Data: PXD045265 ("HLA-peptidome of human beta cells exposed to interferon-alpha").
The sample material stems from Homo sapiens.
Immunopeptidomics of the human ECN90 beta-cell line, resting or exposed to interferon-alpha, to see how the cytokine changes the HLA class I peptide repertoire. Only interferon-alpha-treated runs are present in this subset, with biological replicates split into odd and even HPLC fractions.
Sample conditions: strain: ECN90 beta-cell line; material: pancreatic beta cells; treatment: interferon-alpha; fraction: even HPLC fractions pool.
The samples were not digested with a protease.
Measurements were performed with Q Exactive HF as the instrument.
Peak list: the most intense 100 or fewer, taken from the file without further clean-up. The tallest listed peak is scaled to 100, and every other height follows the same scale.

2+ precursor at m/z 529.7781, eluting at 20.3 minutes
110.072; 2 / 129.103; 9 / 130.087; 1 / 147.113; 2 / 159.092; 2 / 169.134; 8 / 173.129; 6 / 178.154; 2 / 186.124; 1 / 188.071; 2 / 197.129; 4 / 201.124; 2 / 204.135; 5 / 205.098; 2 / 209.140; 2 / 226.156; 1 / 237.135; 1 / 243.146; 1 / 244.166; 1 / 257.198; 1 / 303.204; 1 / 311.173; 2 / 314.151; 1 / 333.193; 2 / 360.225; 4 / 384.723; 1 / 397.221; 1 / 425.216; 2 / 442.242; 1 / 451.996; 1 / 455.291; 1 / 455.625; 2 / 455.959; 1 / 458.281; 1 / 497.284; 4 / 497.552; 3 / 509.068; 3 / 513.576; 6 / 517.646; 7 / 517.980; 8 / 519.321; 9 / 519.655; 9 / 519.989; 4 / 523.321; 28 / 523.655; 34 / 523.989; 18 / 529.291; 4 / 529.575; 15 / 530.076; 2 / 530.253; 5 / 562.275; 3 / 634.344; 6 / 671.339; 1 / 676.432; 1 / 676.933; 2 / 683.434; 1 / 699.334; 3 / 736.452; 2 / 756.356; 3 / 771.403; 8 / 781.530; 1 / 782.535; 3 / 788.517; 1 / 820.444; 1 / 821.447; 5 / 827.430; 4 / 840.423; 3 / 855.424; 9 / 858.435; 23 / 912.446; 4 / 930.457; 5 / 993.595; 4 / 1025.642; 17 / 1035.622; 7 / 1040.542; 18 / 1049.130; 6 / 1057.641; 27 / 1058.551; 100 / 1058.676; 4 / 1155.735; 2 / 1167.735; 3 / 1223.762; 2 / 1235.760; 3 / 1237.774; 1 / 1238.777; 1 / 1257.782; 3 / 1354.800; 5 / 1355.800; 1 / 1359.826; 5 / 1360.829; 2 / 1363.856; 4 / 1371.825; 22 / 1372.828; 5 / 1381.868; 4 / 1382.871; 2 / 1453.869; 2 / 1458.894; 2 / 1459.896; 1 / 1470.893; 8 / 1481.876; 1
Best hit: SLSHHHGVGK
ID confidence: very high
Modified residues: none
Matched intensity: 36%
Protein's organism: Homo sapiens
Neutral mass: 1057.542 Da
Order taken from the database: S1-L2
Peak identities: 147.11 (y1+), 204.14 (y2+), 303.20 (y3+), 360.23 (y4+), 497.28 (y5+), 634.34 (y6+), 771.40 (y7+), 858.44 (y8+), 201.12 (b2+), 425.22 (b4+), 562.28 (b5+), 699.33 (b6+), 756.36 (b7+), 855.42 (b8+), 912.45 (b9+), 129.10 (y1-H2O+), 130.09 (y1-NH3+), 186.12 (y2-H2O+), 840.42 (y8-H2O+), 173.13 (a2+), 397.22 (a4+), 671.34 (a6+), 827.43 (a8+), 1058.55 (parent+), 110.07 (immonium H)